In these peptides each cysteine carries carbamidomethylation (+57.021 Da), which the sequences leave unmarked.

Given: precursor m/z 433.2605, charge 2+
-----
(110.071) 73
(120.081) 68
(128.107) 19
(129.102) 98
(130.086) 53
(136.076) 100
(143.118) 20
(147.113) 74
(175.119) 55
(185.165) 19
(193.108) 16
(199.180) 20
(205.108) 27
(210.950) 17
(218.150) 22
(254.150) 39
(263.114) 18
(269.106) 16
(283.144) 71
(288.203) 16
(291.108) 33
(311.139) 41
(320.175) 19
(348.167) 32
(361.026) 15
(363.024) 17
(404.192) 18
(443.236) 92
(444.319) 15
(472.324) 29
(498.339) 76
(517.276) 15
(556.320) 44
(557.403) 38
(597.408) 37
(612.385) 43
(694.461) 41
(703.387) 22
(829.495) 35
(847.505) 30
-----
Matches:
- (+42.01)-EHILLAK - 65%
- none of these - 35%
Observed mass: 864.506 Da
Ion assignments: 147.113 y(1) | 218.150 y(2) | 444.319 y(4) | 557.403 y(5) | 694.461 y(6) | 129.102 y(1)-H2O | 130.086 y(1)-NH3 | 291.108 b(2)-H2O | 404.192 b(3)-H2O | 517.276 b(4)-H2O | 110.071 immonium H

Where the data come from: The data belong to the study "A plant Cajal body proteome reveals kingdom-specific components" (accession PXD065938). Sample species: Nicotiana benthamiana. Digested with trypsin. Peaks come from MaxQuant's processed lists, in which most multiply charged fragments are given as 1+.